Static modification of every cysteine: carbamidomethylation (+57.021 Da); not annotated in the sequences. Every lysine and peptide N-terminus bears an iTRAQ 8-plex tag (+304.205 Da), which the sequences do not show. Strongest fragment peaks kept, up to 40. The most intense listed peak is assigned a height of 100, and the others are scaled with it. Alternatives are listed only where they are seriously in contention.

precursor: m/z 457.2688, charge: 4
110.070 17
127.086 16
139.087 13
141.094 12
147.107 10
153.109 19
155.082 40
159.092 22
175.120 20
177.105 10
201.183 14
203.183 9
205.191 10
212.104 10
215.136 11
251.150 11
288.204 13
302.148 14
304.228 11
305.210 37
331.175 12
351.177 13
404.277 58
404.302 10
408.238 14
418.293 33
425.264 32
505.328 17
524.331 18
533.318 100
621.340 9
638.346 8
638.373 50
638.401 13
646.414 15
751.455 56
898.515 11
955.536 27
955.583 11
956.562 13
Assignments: 175.120 = y1 +R | 288.204 = y2 +L | 425.264 = y3 +H | 524.331 = y4 +V | 638.373 = y5 +N | 751.455 = y6 +I | 898.515 = y7 +F | 955.536 = y8 +G | 404.277 = b1 +V | 533.318 = b2 +E | 646.414 = b3 +I | 408.238 = y3-NH3 | 621.340 = y5-NH3 | 505.328 = a2 | 127.086 = internal GP-CO | 155.082 = internal GP | 212.104 = internal GPG | 251.150 = internal HL | 302.148 = internal PGF | 351.177 = internal NVH | 110.070 = imm(H) | 305.210 = intact tag
Interpretation: VEIAGPGFINVHLR
Certainty: very strong, 99%
Could also be: n/a
Calculated monoisotopic mass: 1825.0517 Da
Explained intensity: 71%
Bond coverage: 11 of 13
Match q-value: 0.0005
Source protein: Arginine--tRNA ligase, cytoplasmic (WWC1, A0ABI7YVE8)
Position in protein: 1303-1316
Protein's organism: Felis catus

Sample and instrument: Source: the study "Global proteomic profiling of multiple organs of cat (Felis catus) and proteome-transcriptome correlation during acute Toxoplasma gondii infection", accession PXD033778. The sample was prepared from Felis catus. Recorded for this sample: time: 7 days post-infection. The enzyme used for digestion was trypsin. MS used: TripleTOF 5600.